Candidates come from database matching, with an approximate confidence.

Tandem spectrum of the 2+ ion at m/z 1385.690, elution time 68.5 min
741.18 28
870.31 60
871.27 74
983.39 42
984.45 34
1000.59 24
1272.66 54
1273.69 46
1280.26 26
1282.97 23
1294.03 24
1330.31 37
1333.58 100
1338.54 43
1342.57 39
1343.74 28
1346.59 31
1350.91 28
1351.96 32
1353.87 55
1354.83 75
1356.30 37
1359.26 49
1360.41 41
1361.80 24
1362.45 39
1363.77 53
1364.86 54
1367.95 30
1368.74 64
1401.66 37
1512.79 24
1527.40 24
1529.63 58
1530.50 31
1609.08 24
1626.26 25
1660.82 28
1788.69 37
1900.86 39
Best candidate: no confident match
Measured neutral mass: 2769.365 Da

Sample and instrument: Protease used: trypsin. Fragmented by CID. MS2 resolution: low (0.5 m/z tolerance).